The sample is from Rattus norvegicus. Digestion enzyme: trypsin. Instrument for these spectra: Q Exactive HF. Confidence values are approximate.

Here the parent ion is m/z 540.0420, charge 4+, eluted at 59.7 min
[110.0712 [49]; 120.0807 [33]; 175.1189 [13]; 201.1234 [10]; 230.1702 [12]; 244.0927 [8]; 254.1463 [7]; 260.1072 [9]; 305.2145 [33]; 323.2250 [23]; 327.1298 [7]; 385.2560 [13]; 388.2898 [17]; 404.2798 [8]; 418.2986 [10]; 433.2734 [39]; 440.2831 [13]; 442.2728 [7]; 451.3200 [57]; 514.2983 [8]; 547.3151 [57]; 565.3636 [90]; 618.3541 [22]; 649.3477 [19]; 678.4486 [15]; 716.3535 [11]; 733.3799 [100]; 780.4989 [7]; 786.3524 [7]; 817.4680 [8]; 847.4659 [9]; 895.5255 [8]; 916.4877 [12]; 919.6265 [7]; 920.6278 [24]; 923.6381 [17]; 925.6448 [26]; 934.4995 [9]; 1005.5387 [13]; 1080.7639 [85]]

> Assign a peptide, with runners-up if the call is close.
(tmtpro)-QNADISAMQDTINK(tmtpro)
Match confidence: 99%

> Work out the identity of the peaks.
201.12 = internal IS, 244.09 = internal QD, 260.11 = internal MQ, 305.21 = intact tag, 433.27 = b1, 451.32 = y1, 547.32 = b2, 565.36 = y2, 618.35 = b3, 678.45 = y3, 716.35 = b4-NH3, 733.38 = b4

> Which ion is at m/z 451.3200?
That peak, m/z 451.3200, is y1: the last residue (K), charge 1+.

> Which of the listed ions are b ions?
b1, b2, b3 and b4.

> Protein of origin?
Neurofilament light polypeptide (Nefl, P19527), residues 341 to 354.